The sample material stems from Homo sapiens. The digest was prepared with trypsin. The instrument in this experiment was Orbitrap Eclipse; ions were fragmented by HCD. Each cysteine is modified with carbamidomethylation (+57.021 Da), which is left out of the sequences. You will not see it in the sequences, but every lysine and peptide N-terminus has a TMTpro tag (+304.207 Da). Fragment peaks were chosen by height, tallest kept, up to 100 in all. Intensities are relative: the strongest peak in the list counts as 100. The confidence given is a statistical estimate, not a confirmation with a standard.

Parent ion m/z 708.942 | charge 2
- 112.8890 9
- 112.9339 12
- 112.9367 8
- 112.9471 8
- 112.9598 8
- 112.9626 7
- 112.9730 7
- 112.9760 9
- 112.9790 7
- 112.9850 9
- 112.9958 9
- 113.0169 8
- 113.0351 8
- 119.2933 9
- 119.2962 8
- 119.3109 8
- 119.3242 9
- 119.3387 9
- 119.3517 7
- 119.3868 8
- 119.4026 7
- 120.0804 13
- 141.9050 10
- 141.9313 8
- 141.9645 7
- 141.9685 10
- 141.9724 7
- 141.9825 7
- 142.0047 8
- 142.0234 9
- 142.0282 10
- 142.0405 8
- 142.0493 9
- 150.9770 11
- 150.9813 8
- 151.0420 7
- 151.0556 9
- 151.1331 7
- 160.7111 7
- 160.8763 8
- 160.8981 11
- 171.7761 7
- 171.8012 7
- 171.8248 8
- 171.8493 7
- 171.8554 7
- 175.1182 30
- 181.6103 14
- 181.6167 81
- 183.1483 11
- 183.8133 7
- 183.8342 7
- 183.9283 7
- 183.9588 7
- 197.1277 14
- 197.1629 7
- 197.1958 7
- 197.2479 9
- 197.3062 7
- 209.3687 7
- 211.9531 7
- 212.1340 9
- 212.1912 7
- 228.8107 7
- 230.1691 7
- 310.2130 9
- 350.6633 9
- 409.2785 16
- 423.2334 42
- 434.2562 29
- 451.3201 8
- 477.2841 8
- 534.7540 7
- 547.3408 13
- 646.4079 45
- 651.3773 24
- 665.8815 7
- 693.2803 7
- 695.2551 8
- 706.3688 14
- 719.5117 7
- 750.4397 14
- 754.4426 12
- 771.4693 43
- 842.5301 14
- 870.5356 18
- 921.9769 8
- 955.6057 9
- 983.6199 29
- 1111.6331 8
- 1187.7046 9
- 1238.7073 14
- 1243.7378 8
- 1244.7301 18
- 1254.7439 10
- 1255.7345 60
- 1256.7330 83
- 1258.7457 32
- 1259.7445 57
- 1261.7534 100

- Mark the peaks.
  y1 = 175.1182; y7 = 771.4693; y8 = 870.5356; y9 = 983.6199; b1 = 434.2562; b2 = 547.3408; b3 = 646.4079; b5 = 842.5301; b6 = 955.6057; y7-NH3 = 754.4426

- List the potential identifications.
  EIVPVLVSTR
Estimated probability: 99%

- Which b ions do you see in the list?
  b1, b2, b3, b5 and b6.

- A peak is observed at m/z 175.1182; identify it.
  At m/z 175.1182 the ion is y1, which denotes the last residue (R), charge 1+.